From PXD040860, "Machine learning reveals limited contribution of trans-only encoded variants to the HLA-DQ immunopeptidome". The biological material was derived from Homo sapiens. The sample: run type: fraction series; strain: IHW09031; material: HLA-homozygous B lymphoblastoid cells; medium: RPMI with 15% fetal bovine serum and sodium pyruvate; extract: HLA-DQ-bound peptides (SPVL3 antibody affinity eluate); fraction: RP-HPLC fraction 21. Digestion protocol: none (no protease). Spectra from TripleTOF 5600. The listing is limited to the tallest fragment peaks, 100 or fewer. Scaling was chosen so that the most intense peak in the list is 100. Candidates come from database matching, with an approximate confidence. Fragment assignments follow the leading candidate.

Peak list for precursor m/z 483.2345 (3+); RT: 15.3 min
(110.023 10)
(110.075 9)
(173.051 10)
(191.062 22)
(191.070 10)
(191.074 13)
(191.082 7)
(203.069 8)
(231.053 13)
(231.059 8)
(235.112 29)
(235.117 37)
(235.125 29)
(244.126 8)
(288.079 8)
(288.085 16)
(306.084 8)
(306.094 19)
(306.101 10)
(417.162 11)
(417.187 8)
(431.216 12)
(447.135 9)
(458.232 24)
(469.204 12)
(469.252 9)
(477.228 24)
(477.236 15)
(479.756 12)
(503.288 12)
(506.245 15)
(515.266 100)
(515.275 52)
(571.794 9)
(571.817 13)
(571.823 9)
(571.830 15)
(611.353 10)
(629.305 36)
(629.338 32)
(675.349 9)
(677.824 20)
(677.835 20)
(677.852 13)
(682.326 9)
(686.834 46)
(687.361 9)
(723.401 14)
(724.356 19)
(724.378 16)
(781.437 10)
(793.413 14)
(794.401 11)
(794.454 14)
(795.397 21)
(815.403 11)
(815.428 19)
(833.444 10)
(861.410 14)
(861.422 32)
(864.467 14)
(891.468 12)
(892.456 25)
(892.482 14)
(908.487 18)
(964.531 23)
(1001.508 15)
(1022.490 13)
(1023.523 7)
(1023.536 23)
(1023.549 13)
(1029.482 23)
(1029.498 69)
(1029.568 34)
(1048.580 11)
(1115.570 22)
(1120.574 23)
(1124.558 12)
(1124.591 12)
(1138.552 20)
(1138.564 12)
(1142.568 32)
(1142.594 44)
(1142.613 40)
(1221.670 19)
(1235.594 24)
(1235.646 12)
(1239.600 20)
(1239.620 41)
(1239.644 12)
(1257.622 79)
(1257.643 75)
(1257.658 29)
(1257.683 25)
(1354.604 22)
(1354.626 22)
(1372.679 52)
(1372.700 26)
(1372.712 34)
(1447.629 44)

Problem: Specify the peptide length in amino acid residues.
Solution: Peptide length = 12 residues.

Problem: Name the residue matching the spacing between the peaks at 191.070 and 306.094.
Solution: The observed gap, 115.024, agrees with the residue mass of aspartate (D), 115.027.

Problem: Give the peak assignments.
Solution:
y2 +DG: 191.070
y3 +D: 306.094
b2 +HP: 235.117
b5 +HRF: 675.349
b6 +W: 861.422
b6^2: 431.216
b7^2 +P: 479.756
b8 +A: 1029.498
b8^2: 515.266
b9 +I: 1142.594
b9^2: 571.794
b10 +D: 1257.622
b10^2: 629.305
b11 +D: 1372.679
b11^2: 686.834
y2-18: 173.051
y3-18: 288.085
b8-18^2: 506.245
b9-18: 1124.591
b10-18: 1239.620
b11-18: 1354.626
b11-18^2: 677.824
a1: 110.075
a8: 1001.508
precursor-18^3: 477.228
PHRFW internal: 724.356

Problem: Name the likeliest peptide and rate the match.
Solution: HPHRFWPAIDDG, confident

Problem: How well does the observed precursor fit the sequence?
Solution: The m/z should be 483.2337 in theory, so the error is +1.6 ppm.